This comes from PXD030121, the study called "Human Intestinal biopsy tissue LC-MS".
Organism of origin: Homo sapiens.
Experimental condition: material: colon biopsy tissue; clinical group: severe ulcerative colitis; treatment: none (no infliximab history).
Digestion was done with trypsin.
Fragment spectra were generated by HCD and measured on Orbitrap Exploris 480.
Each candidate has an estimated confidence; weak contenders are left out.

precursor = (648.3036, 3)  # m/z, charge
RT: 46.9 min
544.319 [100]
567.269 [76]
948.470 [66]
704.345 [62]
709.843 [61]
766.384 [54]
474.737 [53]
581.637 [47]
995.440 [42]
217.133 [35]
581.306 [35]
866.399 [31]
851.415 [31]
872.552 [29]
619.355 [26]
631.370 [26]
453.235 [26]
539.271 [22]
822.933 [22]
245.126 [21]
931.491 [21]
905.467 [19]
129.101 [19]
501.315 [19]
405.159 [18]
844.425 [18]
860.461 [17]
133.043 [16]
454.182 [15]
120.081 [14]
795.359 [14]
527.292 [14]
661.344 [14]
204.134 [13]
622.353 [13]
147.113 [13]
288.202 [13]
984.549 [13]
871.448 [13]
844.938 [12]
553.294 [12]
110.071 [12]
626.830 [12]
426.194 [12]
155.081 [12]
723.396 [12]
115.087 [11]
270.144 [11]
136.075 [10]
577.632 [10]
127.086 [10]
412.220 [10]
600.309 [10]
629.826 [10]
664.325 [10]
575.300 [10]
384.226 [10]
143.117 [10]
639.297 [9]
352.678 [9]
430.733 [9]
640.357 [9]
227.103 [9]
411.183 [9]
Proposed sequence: GVC[Carbamidomethyl]HIPMAEPFC[Carbamidomethyl]PK[Carbamyl]TR
P(correct): 0.90
Next best: none close
Mods: carbamidomethylation on C3, carbamidomethylation on C12 and carbamylation on K14
Elemental formula: C83H131N25O23S3
Theoretical neutral mass: 1941.9012 Da
Precursor error: -6.3 ppm
Explained intensity: 49%
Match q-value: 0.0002
Neutral mass: 1941.889 Da
Annotation:
ion	m/z
immonium H	110.071
immonium F	120.081
a2	129.101
immonium C(cam)	133.043
internal PF-28	217.133
internal EP	227.103
internal PF	245.126
y5^2	352.678
internal PFC[Carbamidomethyl]	405.159
b4	454.182
y7^2	474.737
y4-17	527.292
a5	539.271
y4	544.319
b5	567.269
b6	664.325
y5	704.345
b7	795.359
y6	851.415
b8	866.399
y7	948.470
b9	995.440